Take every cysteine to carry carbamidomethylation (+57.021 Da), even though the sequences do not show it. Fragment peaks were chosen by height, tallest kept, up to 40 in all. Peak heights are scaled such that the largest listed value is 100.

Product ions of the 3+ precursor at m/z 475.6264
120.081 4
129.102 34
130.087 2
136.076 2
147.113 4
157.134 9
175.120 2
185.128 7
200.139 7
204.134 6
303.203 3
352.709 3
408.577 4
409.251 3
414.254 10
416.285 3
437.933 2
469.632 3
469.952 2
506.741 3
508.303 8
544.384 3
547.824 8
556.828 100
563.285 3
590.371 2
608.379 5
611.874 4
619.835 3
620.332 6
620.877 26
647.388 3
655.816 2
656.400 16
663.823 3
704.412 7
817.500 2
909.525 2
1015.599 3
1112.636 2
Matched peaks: 147.11: y1, 204.13: y2, 303.20: y3, 416.29: y4, 544.38: y5, 704.41: y6, 352.71: y6++, 817.50: y7, 409.25: y7++, 1015.60: y9, 508.30: y9++, 1112.64: y10, 556.83: y10++, 620.88: y11++, 414.25: y11+++, 656.40: y12++, 437.93: y12+++, 185.13: b2, 608.38: b6, 129.10: y1-H2O, 130.09: y1-NH3, 547.82: y10-H2O++, 611.87: y11-H2O++, 647.39: y12-H2O++, 590.37: b6-H2O, 157.13: a2, 469.95: precursor-NH3+++, 200.14: int(AK)
First choice: LAKPPTICKIVGK - 99%
Mods: only the fixed ones
Formula: C65H117N17O16S
Intensity explained: 88%
Precursor neutral mass: 1423.857 Da
Residues whose order the peaks leave open: P5-T6

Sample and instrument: Sample conditions: run type: standard. Fragmentation mode: HCD. Sample: chemically synthesised peptides.